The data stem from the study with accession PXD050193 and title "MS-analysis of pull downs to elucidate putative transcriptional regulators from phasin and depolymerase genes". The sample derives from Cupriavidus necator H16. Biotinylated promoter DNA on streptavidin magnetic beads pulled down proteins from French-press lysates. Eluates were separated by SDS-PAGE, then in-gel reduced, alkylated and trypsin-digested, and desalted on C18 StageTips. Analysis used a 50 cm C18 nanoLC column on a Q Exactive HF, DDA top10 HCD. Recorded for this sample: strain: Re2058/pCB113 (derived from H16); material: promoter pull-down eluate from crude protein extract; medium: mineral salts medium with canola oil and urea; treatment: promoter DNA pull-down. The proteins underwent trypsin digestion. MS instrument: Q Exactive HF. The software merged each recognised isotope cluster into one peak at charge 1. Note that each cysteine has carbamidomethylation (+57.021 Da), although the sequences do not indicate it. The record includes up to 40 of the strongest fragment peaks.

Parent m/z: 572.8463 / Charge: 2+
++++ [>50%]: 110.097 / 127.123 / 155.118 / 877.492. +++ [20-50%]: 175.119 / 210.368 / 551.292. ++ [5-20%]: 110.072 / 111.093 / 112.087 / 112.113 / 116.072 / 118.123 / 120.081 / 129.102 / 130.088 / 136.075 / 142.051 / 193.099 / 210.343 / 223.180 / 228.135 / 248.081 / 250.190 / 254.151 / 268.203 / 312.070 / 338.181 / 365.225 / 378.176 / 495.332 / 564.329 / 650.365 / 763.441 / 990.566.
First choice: (+26.02)-KLNLVGVGYR
Match confidence: fairly confident
Other possibilities: -
Modifications: an acetaldehyde adduct on the N-terminus
Calculated monoisotopic mass: 1143.6764 Da
Intensity explained: 66%
Protein: Large ribosomal subunit protein uL6 (rplF, Q0K634)
Species: Cupriavidus necator
Peak annotations:
112.087: immonium R-NH3
127.123: a1
136.075: immonium Y
155.118: b1
175.119: y1
228.135: int LN
250.190: b2-H2O
268.203: b2
338.181: y2
365.225: b3-NH3
378.176: y3-NH3
495.332: b4
551.292: y5
564.329: prec-NH3^2+
650.365: y6
763.441: y7
877.492: y8
990.566: y9